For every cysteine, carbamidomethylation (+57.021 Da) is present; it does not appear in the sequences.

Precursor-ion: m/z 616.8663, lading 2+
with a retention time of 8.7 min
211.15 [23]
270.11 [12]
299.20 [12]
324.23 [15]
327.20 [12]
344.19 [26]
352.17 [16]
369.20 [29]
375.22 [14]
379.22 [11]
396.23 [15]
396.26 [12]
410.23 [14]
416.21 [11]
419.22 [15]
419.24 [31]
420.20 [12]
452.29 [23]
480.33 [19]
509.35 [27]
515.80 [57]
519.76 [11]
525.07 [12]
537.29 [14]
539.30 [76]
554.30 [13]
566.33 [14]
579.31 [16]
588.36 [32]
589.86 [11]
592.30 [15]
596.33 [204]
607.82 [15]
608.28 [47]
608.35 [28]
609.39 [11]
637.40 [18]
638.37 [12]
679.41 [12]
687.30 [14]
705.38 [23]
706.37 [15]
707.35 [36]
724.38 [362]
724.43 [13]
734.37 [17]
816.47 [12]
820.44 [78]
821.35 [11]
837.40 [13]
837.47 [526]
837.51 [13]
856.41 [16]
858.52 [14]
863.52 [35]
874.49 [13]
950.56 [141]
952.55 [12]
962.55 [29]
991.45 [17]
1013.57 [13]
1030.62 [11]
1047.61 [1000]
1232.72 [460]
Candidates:
* GKPILQGGIHGR (99%)
Calculated mass: 1231.7149 Da; Precursor error: +2.5 ppm; Cleavages seen: 8 of 11; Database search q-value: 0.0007; Precursor neutral mass: 1231.718 Da
Labelled peaks: y10+ (1047.61) | y8+ (837.47) | prec+ (1232.72) | y7+ (724.38) | y6+ (596.33) | y9+ (950.56) | y8-NH3+ (820.44) | y5+ (539.30) | y10-NH3++ (515.80) | y7-NH3+ (707.35) | y11++ (588.36) | y8++ (419.24) | y3+ (369.20) | prec-NH3++ (608.35) | b5+ (509.35) | int(PI) (211.15) | int(PILQ) (452.29) | b6+ (637.40) | y3-NH3+ (352.17) | y6-NH3+ (579.31) | int(PIL) (324.23) | int(PILQGG) (566.33) | b4+ (396.26)

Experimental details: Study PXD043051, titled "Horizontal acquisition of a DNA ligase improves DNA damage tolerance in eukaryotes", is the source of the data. Species sampled: Adineta vaga. Conditions of this sample: material: whole animal soluble protein extract. Proteolysis was carried out with trypsin. What were the spectra measured on? timsTOF Pro.